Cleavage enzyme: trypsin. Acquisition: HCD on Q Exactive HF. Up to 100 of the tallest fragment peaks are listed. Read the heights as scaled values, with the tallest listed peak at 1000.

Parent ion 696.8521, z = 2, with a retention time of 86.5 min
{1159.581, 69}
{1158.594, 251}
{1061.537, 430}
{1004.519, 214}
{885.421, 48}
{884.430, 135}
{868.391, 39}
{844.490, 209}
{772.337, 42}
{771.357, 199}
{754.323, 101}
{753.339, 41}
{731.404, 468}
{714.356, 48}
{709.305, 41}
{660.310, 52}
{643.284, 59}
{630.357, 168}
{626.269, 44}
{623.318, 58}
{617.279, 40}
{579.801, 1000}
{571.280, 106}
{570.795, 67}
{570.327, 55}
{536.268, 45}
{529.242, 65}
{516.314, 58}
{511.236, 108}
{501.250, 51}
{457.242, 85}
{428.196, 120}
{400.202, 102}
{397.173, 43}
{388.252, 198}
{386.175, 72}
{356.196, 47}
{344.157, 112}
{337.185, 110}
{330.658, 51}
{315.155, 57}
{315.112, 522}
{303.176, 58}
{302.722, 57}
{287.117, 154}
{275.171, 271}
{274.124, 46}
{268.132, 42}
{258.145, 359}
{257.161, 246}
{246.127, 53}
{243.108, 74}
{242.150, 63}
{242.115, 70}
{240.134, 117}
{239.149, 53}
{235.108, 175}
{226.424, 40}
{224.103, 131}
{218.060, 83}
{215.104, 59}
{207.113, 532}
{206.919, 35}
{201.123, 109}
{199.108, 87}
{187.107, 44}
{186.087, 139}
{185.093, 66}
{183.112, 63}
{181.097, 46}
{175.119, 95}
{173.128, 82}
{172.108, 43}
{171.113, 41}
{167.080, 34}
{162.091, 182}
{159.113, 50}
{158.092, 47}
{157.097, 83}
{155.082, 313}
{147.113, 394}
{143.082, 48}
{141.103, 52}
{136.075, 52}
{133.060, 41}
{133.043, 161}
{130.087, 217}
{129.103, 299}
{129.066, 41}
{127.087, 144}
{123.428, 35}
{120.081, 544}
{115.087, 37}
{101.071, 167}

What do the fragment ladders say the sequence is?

At charge 2+, a precursor m/z of 696.8521 gives a neutral mass of 1391.690 Da.

Reading from the C-terminal end, the y series starts at water plus a proton (19.018):
y1 147.113: +128.095 = K
y2 275.171: +128.058 = Q
y3 388.252: +113.081 = L/I
y4 516.314: +128.062 = Q
y5 630.357: +114.043 = N
y6 731.404: +101.047 = T
y7 844.490: +113.086 = L/I
y8 1004.519: +160.029 = C(+57.02)
y9 1061.537: +57.018 = G
y10 1158.594: +97.057 = P
The gap from the last y ion to the whole peptide (MH+) is 234.10, which corresponds to a gap, perhaps A + Y, or F + S, or H + P

Putting the steps together: <gap 234.10>PGC(+57.02)LTNQLQK. This is not a full sequence. I and L are not distinguished.

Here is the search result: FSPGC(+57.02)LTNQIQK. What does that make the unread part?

- FS: calculated 234.100, observed 234.10
The peptide's calculated mass is 1391.687 Da.

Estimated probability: 99%
Explained peaks:
- imm Q, 101.071
- imm F, 120.081
- int(PG-CO), 127.087
- y1-H2O, 129.103
- y1-NH3, 130.087
- imm C(cam), 133.043
- y1, 147.113
- int(PG), 155.082
- int(SP-CO), 157.097
- int(SP-H2O), 167.080
- int(SP), 185.093
- a2, 207.113
- int(GC(+57.02)), 218.060
- int(SPG-H2O), 224.103
- b2, 235.108
- int(SPG), 242.115
- int(QI), 242.150
- int(NQ), 243.108
- int(C(+57.02)L-CO), 246.127
- y2-H2O, 257.161
- y2-NH3, 258.145
- int(C(+57.02)L), 274.124
- y2, 275.171
- int(PGC(+57.02)), 315.112
- int(TNQ), 344.157
- int(NQI), 356.196
- y3, 388.252
- int(PGC(+57.02)L), 428.196
- int(LTNQ), 457.242
- y4, 516.314
- int(PGC(+57.02)LT), 529.242
- y10-H2O++, 570.795
- y10++, 579.801
- y11++, 623.318
- y5, 630.357
- int(PGC(+57.02)LTN), 643.284
- y6, 731.404
- y7, 844.490
- y8, 1004.519
- y9, 1061.537
- y10, 1158.594